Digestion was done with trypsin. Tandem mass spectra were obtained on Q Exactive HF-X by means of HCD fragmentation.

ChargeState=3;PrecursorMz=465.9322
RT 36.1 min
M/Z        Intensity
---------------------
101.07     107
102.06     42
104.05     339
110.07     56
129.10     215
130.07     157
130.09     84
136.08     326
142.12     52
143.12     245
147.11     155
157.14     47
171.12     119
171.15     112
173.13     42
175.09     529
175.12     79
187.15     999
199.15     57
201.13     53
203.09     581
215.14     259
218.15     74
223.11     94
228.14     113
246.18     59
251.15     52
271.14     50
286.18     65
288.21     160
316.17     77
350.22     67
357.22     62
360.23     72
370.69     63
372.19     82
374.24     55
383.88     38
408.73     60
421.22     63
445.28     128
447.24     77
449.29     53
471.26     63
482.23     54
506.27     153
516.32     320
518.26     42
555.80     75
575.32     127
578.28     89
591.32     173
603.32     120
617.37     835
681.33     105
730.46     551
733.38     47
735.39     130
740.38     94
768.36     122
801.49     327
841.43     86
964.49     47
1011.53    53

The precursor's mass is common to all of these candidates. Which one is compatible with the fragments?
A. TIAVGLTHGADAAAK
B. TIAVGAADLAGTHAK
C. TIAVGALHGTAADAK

The answer is A. Matched b and y ion counts: 14 for A, 8 for B and 8 for C.

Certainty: almost certain
Peaks accounted for: H immonium at 110.07, y1-H2O at 129.10, y1-NH3 at 130.09, y1 at 147.11, a2 at 187.15, y2-NH3 at 201.13, b2 at 215.14, y2 at 218.15, int. AVG at 228.14, b3 at 286.18, y4 at 360.23, y8(2+) at 370.69, y9(2+) at 421.22, y11(2+) at 506.27, y12(2+) at 555.80, y13(2+) at 591.32, y7 at 603.32, y8 at 740.38, y9 at 841.43, y11 at 1011.53